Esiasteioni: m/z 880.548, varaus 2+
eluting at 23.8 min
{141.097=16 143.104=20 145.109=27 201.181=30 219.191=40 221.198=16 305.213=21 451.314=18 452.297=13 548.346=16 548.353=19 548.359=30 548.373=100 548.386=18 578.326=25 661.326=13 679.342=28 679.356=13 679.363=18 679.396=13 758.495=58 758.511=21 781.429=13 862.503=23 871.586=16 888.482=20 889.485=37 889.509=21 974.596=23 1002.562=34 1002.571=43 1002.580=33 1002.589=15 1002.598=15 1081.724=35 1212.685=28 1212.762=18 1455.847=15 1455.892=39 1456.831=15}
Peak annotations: whole tag = 305.213; y1 = 451.314; y2 = 548.373; b4 = 679.356; y4 = 758.511; y5 = 871.586; b6 = 889.485; b7 = 1002.580; y7 = 1081.724
Plausible peptides:
1. (+304.21)-SGETPLLPLPK(+304.21) (very strong, 99%)
Modifications: an iTRAQ 8-plex tag on the N-terminus and an iTRAQ 8-plex tag on K11
Molecular formula: C67[13C]14H138N18[15N]2O22
Intensity explained: 29%
Taxon: Arachis hypogaea
Order not shown by the fragments: S1-T4, P5-L6, P8-L9

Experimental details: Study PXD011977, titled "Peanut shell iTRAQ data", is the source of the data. Taxonomy: Arachis hypogaea. Sample conditions: run type: fraction series; material: shell; extract: high-pH reversed-phase peptide fraction; itraq channels: mixed treatment conditions. Cleavage enzyme: trypsin. Which instrument? TripleTOF 5600.